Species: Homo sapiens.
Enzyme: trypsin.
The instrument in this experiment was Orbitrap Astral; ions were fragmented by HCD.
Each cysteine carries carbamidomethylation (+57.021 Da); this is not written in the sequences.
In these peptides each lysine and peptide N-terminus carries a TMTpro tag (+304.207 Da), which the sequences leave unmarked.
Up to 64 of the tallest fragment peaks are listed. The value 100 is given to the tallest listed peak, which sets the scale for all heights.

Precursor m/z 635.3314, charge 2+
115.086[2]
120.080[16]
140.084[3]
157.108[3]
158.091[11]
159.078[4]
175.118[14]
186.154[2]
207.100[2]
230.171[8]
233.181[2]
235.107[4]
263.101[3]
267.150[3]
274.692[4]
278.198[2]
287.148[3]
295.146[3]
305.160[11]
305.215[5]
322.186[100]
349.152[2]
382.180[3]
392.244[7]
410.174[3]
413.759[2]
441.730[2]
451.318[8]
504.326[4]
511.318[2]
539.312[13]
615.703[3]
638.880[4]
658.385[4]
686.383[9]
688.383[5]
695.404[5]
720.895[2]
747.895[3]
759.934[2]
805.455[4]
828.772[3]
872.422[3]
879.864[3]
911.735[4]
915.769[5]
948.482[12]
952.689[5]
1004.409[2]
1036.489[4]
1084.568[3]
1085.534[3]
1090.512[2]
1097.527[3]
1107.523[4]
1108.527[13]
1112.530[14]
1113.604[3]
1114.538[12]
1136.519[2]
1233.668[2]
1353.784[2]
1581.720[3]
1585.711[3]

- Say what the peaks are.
  175.118 y1+ +R, 322.186 y2+ +F, 392.244 b1+ +S, 539.312 b2+ +F, 686.383 b3+ +F, 948.482 b5+ +FD, 157.108 y1-H2O+, 158.091 y1-NH3+, 305.160 y2-NH3+, 511.318 a2+, 658.385 a3+, 235.107 internal FD-CO, 263.101 internal FD, 120.080 F immonium, 305.215 tag ion

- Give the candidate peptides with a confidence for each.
  SFFFDFR [0.95]

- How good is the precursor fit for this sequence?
  The deviation from the calculated m/z of 635.3330 is -2.5 ppm.

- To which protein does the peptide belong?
  Fatty acid synthase (FASN, P49327), residues 145 to 151.

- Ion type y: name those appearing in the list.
  y1 and y2.

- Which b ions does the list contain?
  b1, b2, b3 and b5.